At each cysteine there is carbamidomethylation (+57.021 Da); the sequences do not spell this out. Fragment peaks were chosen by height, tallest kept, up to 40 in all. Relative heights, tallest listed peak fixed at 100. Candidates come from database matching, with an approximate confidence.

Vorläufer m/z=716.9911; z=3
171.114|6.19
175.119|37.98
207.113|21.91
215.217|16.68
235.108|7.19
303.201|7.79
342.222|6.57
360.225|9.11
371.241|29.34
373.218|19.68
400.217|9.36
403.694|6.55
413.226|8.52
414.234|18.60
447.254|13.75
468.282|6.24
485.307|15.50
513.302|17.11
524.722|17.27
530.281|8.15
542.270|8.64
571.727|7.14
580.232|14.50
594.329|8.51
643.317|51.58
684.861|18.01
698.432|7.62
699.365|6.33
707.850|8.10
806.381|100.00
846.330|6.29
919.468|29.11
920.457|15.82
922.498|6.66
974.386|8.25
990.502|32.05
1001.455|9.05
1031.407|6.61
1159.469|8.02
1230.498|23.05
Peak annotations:
  175.119 y1
  413.226 y3
  542.270 y4
  643.317 y5
  806.381 y6
  403.694 y6^2
  919.468 y7
  990.502 y8
  235.108 b2
  846.330 b7
  974.386 b8
  1031.407 b9
  1159.469 b10
  580.232 b10^2
  1230.498 b11
  571.727 b10-17^2
ID: AYTEHDEQGQAIYTETHR
ID confidence: confident, 99%
Mods: none; Chemical formula: C91H133N27O34; Cleavages seen: 11 of 17; Source protein: SAM-dependent methyltransferase (FRAAL0751, Q0RSN7); Species: Frankia alni; Observed mass: 2147.951 Da; Stretches of unproven order: A1-Y2, T3-E7, T16-H17

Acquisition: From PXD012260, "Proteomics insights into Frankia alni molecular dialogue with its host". The specimen is from Frankia alni ACN14a. The sample: strain: ACN14a. The peptides come from proteins digested with trypsin. MS used: Q Exactive.